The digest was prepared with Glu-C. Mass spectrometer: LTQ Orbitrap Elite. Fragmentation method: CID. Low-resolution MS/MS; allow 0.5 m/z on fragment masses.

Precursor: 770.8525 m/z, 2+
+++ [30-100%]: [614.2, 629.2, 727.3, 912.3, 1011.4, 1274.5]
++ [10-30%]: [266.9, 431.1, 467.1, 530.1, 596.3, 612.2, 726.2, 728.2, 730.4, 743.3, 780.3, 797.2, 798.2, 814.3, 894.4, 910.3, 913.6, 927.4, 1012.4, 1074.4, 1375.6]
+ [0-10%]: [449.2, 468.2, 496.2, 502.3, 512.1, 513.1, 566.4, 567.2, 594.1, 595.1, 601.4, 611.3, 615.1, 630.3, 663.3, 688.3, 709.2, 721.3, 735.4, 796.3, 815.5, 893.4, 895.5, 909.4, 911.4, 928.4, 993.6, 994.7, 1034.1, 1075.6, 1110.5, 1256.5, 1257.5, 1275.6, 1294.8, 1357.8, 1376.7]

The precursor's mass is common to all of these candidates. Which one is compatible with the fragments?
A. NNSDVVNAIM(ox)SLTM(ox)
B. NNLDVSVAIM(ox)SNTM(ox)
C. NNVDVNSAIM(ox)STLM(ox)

Option A, NNSDVVNAIM(ox)SLTM(ox). The b and y ion matches total 17 for A, 6 for B and 9 for C.

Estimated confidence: firm
Identified fragments:
266.9  y2
431.1  b4
449.2  y4-H2O
467.1  y4
502.3  a5
512.1  b5-H2O
513.1  b5-NH3
530.1  b5
611.3  b6-H2O
612.2  b6-NH3
614.2  y5
615.1  y5 isotope
629.2  b6
630.3  b6 isotope
709.2  y6-H2O
726.2  b7-NH3
727.3  y6
728.2  y6 isotope
743.3  b7
780.3  y7-H2O
796.3  b8-H2O
797.2  b8-NH3
798.2  y7
814.3  b8
894.4  y8-H2O
895.5  y8-H2O isotope
909.4  b9-H2O
910.3  b9-NH3
911.4  b9-NH3 isotope
912.3  y8
927.4  b9
928.4  b9 isotope
1011.4  y9
1012.4  y9 isotope
1074.4  b10
1110.5  y10
1256.5  b12-H2O
1257.5  b12-NH3
1274.5  b12
1275.6  b12 isotope
1375.6  b13
1376.7  b13 isotope